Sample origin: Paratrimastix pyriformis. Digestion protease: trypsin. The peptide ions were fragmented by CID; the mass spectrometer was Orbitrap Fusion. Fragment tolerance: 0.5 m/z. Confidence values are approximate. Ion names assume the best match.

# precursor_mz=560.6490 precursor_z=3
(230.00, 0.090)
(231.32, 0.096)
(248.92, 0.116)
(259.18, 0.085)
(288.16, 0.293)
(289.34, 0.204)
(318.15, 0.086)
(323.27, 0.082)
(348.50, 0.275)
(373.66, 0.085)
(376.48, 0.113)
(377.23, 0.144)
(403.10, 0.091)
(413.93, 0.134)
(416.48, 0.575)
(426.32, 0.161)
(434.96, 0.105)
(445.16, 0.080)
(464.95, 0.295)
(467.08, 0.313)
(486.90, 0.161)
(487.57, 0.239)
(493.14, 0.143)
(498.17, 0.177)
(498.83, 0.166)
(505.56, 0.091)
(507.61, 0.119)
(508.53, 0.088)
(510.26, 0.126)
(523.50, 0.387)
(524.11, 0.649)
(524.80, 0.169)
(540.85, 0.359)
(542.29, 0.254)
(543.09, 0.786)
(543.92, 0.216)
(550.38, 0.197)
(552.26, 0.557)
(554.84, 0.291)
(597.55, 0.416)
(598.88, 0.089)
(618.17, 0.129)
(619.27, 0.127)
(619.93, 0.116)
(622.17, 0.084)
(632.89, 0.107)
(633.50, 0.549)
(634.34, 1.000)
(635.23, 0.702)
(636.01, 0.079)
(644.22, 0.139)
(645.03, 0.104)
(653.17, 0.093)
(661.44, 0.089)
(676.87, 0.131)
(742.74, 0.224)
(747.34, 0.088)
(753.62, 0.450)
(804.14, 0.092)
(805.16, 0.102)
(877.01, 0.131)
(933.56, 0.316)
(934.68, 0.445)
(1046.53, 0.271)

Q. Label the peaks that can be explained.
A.
288.16 y2 +IR
416.48 y3 +Q
634.34 y5 +FA
403.10 y7²⁺ +GI
377.23 b1 +[TMT6plex]-F
1046.53 b7
524.11 b7²⁺
597.55 b8²⁺ +F
632.89 b9²⁺ +A
753.62 b11²⁺ +QI
467.08 y8²⁺ or b6²⁺
747.34 b4 or y6
933.56 y8 or b6
554.84 precursor-H2O³⁺

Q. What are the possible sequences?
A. [TMT6plex]-FQIEEGIFAQIR (0.99)